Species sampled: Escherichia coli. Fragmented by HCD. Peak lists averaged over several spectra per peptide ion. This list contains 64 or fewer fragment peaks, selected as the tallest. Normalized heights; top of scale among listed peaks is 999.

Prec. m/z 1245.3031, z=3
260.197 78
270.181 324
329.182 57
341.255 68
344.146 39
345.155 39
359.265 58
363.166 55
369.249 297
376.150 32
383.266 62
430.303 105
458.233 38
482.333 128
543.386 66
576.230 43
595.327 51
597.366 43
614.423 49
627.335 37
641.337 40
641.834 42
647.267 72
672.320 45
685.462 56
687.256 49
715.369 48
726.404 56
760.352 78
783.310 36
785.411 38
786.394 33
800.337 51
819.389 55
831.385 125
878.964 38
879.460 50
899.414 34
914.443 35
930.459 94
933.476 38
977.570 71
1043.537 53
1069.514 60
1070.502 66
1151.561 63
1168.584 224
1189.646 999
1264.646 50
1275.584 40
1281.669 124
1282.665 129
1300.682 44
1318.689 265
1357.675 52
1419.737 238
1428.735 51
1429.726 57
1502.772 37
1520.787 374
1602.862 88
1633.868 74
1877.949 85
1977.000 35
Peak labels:
ion	m/z
y2	260.197
y3	359.265
y4	430.303
y5	543.386
y6	614.423
y7	685.462
y9	977.570
y11	1189.646
y11 2+	595.327
y12	1318.689
y13	1419.737
y14	1520.787
y15	1633.868
y17	1877.949
y18	1977.000
b3	270.181
b4	369.249
b5	482.333
b6	597.366
b7	726.404
b10	1070.502
b12	1282.665
b13	1429.726
y3-H2O	341.255
y12-H2O	1300.682
y14-H2O	1502.772
y17-H2O 2+	930.459
b11-H2O	1151.561
b12-H2O	1264.646
internal SQL	329.182
internal VDE	344.146
internal FSQ-H2O	345.155
internal FSQ	363.166
internal PDY	376.150
internal PDYEA	576.230
internal PDYEAA	647.267
Match: AVVVIDENDN[+0.9840]VIFSQLVDEITTEPDYEAALAVLK, probability 65%; or AVVVIDEN[+0.9840]DNVIFSQLVDEITTEPDYEAALAVLK, probability 30%
These differ only in where the modification sits.
Taxon: Escherichia coli